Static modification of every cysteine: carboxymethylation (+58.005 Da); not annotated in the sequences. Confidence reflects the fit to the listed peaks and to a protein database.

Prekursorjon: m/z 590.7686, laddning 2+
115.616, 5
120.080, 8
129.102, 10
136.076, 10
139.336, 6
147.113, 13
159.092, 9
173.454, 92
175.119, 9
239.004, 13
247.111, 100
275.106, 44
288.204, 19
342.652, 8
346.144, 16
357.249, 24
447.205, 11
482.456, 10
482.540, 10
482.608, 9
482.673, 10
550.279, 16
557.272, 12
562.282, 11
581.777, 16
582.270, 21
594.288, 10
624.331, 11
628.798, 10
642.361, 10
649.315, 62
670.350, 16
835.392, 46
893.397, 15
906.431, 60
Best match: CLAWSSEQAK 99%
Mods: only the fixed ones
Precursor error: -0.3 ppm
Backbone bonds with an ion: 5 of 9
Protein: Prothrombin (F2, P00735)
Position in protein: 235-244
Organism: Bos taurus
Neutral mass: 1179.523 Da
Residues the ladder does not order: C1-L2, S6-A9
Peaks accounted for:
247.111	a2
649.315	y6
906.431	y8
835.392	y7
275.106	b2
346.144	b3
147.113	y1
562.282	y5
129.102	y1-H2O
159.092	W immonium

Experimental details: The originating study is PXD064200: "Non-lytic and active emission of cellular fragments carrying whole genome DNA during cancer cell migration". The specimen is from Mus musculus. The peptides come from proteins digested with trypsin. Instrument of acquisition: Orbitrap Fusion.